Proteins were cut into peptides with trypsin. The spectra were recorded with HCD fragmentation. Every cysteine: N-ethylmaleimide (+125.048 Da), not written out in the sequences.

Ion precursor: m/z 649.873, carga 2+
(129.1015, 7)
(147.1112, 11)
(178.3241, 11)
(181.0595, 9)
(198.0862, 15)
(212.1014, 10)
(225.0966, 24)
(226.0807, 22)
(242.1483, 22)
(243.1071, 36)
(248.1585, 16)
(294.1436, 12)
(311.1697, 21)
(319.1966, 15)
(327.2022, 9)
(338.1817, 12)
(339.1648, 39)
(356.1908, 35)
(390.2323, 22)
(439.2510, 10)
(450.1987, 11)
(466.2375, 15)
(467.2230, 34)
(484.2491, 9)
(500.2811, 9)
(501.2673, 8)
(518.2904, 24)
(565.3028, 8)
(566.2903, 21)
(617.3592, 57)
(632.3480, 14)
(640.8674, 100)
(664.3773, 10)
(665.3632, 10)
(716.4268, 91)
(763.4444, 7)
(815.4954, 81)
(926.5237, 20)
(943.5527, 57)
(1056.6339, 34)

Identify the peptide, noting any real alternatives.
QNLQVVVQAATK (prob. 99%)

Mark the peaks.
640.8674 = prec-H2O++, 716.4268 = y7, 815.4954 = y8, 617.3592 = y6, 943.5527 = y9, 339.1648 = b3-NH3, 243.1071 = b2, 356.1908 = b3, 467.2230 = b4-NH3, 1056.6339 = y10, 225.0966 = b2-H2O, 518.2904 = y5, 242.1483 = internal LQ, 226.0807 = b2-NH3, 390.2323 = y4, 566.2903 = b5-NH3, 926.5237 = y9-NH3, 248.1585 = y2, 466.2375 = b4-H2O, 319.1966 = y3, 338.1817 = b3-H2O, 147.1112 = y1, 664.3773 = b6-H2O, 665.3632 = b6-NH3, 327.2022 = internal QVV, 500.2811 = y5-H2O, 484.2491 = b4, 501.2673 = y5-NH3, 565.3028 = b5-H2O, 129.1015 = y1-H2O, 763.4444 = b7-H2O

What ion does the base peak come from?
Peak at m/z 640.8674, assigned prec-H2O++: the whole peptide after loss of water.

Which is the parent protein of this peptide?
Clathrin heavy chain (FGENESH: predicted gene_5.177, A0A0K3CHW1, Rhodotorula toruloides), residues 690 to 701 (shared; other genes: 2).

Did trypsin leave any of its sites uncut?
No site was missed.

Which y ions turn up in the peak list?
y1, y2, y3, y4, y5, y6, y7, y8, y9 and y10.